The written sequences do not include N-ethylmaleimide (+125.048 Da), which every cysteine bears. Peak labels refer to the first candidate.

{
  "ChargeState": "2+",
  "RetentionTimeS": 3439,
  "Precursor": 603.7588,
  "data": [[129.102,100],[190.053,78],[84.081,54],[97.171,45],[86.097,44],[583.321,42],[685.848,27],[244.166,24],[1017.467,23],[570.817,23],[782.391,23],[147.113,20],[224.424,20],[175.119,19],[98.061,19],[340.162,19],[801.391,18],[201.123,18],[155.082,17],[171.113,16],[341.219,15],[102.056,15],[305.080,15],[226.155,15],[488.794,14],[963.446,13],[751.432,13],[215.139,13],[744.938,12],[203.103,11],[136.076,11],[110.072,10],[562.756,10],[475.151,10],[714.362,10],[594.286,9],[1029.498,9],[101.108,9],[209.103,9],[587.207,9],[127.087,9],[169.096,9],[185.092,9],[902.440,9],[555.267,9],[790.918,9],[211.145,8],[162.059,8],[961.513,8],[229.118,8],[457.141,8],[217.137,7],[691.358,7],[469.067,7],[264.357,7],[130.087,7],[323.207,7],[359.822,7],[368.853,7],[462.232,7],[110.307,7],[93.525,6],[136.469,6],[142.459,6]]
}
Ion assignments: 129.102 y1-H2O+ | 190.053 b1+ | 84.081 K-NH3 immonium | 583.321 y5+ | 244.166 y2+ | 1017.467 y9+ | 147.113 y1+ | 340.162 internal-PNQ | 801.391 y7+ | 305.080 b2+ | 226.155 y2-H2O+ | 475.151 b4-H2O+ | 714.362 y6+ | 101.108 K immonium | 902.440 y8+ | 162.059 a1+ | 130.087 y1-NH3+
Interpretation: (ac)-M(ox)DTSMPNQPK (very strong, 99%)
Modifications: acetylation on the N-terminus and oxidation on M1
Elemental formula: C48H79N13O19S2
Theoretical neutral mass: 1205.5057 Da
Backbone bonds with an ion: 7 of 9
Stretches of unproven order: P6-Q8

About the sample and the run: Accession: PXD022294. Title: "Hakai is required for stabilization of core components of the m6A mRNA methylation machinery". Species sampled: Drosophila melanogaster. Digest: trypsin. Measured on Q Exactive Plus (HCD).